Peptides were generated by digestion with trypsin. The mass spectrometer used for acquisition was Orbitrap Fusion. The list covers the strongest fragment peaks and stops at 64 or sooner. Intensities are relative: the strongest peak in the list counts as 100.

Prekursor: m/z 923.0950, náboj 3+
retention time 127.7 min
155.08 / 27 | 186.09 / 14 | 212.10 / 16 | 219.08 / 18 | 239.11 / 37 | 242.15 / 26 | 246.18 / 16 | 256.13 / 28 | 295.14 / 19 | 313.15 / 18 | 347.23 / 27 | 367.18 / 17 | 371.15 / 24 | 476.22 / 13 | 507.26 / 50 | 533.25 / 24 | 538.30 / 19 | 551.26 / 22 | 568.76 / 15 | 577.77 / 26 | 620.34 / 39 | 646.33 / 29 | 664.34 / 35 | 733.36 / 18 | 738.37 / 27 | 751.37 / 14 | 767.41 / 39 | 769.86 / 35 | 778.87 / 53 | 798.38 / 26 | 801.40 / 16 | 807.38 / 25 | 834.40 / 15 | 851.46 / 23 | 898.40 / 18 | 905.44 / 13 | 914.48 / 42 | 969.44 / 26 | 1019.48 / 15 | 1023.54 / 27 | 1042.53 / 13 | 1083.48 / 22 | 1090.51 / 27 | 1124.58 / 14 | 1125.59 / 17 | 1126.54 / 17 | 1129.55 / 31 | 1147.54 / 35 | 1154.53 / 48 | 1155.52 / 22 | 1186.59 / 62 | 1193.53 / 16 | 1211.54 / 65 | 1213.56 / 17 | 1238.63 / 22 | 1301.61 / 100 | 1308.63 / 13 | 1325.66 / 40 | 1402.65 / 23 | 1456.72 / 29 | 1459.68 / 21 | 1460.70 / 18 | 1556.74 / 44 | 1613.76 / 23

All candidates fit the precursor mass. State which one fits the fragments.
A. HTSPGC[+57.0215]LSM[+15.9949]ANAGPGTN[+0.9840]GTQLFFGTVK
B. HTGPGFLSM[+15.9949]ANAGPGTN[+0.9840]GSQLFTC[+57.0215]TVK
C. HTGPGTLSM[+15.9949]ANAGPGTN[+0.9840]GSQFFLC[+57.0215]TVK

Chosen: C (HTGPGTLSM[+15.9949]ANAGPGTN[+0.9840]GSQFFLC[+57.0215]TVK).

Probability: 0.99
What each peak is:
155.08	int. GP
186.09	int. AN
212.10	int. GPG
219.08	int. M[+15.9949]A
239.11	b2
246.18	y2
256.13	int. TGP
313.15	int. TGPG
347.23	y3
367.18	b8-H2O(2+)
371.15	int. PGTN[+0.9840]
476.22	b10-H2O(2+)
507.26	y4
533.25	b6-H2O
551.26	b6
568.76	b12-H2O(2+)
577.77	b12(2+)
620.34	y5
646.33	b7-H2O
664.34	b7
733.36	b8-H2O
751.37	b8
767.41	y6
769.86	y14-H2O(2+)
778.87	y14(2+)
798.38	y15-H2O(2+)
807.38	y15(2+)
898.40	b9
905.44	b10-CH4SO
914.48	y7
969.44	b10
1042.53	y8
1083.48	b11
1147.54	b13-CH4SO
1154.53	b12
1186.59	y10
1193.53	b13-H2O
1211.54	b13
1301.61	y11
1402.65	y12
1459.68	y13
1556.74	y14
1613.76	y15